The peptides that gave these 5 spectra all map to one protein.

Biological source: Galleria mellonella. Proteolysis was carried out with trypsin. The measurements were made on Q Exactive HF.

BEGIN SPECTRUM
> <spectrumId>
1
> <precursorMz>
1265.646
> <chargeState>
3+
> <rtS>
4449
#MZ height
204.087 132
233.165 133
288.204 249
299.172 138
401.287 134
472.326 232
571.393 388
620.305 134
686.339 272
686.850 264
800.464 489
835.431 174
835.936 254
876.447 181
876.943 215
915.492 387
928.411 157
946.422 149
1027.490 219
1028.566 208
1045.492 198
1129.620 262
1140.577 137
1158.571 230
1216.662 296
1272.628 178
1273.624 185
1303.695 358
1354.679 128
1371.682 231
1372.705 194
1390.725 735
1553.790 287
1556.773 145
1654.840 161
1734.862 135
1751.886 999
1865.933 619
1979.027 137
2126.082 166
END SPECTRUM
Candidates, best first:
1) VGSTNANSGGTVINVGQIFINPTYSSSTLDNDVAILR [99%]
Assigned peaks: 1751.886 y16, 1390.725 y13, 1865.933 y17, 800.464 y7, 571.393 y5, 915.492 y8, 1303.695 y12, 1216.662 y11, 1553.790 y14, 686.850 y13-H2O^2, 1129.620 y10, 288.204 y2, 472.326 y4, 1371.682 b15, 1158.571 b13, 1027.490 b12-H2O, 876.943 y16^2 13C, 1028.566 y9, 1045.492 b12, 1372.705 y13-H2O, 1273.624 b14 13C, 876.447 y16^2, 1272.628 b14, 2126.082 y19, 1654.840 y15, 928.411 b11-H2O, 946.422 b11, 1556.773 b17, 299.172 GQI internal, 1140.577 b13-H2O, 1979.027 y18, 1734.862 y16-NH3, 401.287 y3, 1354.679 b15-NH3

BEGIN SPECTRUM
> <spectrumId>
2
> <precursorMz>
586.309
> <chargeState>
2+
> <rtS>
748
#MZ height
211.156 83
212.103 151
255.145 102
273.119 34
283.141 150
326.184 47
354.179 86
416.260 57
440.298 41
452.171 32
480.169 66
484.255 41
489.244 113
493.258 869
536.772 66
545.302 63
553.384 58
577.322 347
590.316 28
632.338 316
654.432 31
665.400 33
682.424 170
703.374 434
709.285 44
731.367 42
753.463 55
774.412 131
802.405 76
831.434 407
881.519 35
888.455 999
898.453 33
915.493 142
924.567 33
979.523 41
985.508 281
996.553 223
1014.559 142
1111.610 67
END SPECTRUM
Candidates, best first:
1) VSPGGAASEQLR [99%]
Assigned peaks: 888.455 y9, 493.258 y10^2, 703.374 y6, 831.434 y8, 632.338 y5, 985.508 y10, 212.103 PGG internal, 283.141 PGGA internal, 774.412 y7, 354.179 PGGAA internal, 536.772 y11^2, 545.302 y4, 416.260 y3, 484.255 y10-H2O^2

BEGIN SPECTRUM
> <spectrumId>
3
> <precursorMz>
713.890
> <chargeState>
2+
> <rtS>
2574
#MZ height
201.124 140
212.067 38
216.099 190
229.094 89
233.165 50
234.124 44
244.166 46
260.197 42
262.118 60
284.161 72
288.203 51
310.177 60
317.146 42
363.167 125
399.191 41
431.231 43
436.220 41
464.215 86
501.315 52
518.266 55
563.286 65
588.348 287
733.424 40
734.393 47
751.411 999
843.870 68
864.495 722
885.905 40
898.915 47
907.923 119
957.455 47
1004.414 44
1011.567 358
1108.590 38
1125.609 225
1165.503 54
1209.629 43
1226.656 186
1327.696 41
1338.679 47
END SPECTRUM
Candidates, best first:
1) VTTNFIYSNVIR [99%]
Assigned peaks: 751.411 y6, 864.495 y7, 1011.567 y8, 588.348 y5, 1125.609 y9, 216.099 TN internal, 1226.656 y10, 201.124 b2, 363.167 TNF internal, 464.215 TTNF internal, 284.161 b3-H2O, 563.286 b5, 262.118 NF internal, 501.315 y4, 288.203 y2, 234.124 NF-CO internal, 1209.629 y10-NH3, 317.146 TTN internal, 1327.696 y11, 399.191 b4-NH3, 1108.590 y9-NH3

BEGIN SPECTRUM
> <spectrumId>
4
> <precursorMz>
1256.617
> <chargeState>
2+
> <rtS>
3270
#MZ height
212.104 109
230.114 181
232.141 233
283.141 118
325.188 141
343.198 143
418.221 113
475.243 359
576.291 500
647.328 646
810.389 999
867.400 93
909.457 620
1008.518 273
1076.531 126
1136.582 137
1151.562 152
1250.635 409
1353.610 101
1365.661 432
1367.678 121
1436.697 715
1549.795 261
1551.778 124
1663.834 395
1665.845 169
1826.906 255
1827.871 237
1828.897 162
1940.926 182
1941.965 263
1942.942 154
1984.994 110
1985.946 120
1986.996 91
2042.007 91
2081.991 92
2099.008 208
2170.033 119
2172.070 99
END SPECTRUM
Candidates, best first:
1) AASIAGTNYNLADNQVVYATGWGR [99%]
Assigned peaks: 810.389 y7, 1436.697 y13, 647.328 y6, 909.457 y8, 576.291 y5, 1365.661 y12, 1250.635 y11, 1663.834 y15, 475.243 y4, 1008.518 y9, 1549.795 y14, 1826.906 y16, 232.141 y2, 2099.008 y19, 1940.926 y17, 230.114 b3, 343.198 b4, 325.188 b4-H2O, 1136.582 y10, 1076.531 b11, 2170.033 y20, 418.221 y3, 212.104 b3-H2O, 2081.991 y19-NH3, 2042.007 y18

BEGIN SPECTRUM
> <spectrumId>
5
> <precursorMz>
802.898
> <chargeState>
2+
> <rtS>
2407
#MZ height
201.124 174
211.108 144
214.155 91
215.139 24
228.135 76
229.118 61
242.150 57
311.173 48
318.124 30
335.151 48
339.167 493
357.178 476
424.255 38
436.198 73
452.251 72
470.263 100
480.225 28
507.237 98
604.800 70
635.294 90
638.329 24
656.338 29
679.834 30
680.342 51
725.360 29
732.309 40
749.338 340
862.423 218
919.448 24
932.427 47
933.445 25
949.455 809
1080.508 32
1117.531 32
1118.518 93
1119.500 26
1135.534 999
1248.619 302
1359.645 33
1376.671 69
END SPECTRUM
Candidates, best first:
1) EVQIWSINQATC(cam)R [99%]
Assigned peaks: 1135.534 y9, 949.455 y8, 339.167 b3-H2O, 357.178 b3, 749.338 y6, 1248.619 y10, 862.423 y7, 201.124 a2, 211.108 b2-H2O, 470.263 b4, 507.237 y4, 1118.518 y9-NH3, 214.155 QI-CO internal, 635.294 y5, 228.135 VQ internal, 436.198 y3, 452.251 b4-H2O, 1376.671 y11, 229.118 b2, 242.150 QI internal, 335.151 y2, 932.427 y8-NH3, 732.309 y6-NH3, 1359.645 y11-NH3, 1117.531 y9-H2O, 679.834 y11-H2O^2, 318.124 y2-NH3, 725.360 b6-H2O, 656.338 b5, 638.329 b5-H2O

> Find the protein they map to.
trypsin (LOC113518465, A0A6J1WTL2).

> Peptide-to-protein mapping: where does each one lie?
VGSTNANSGGTVINVGQIFINPTYSSSTLDNDVAILR (83-119), VTTNFIYSNVIR (120-131), AASIAGTNYNLADNQVVYATGWGR (132-155), VSPGGAASEQLR (156-167), EVQIWSINQATCR (168-180).

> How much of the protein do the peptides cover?
Residues covered: 98; residues in the protein: 255; coverage: 38%.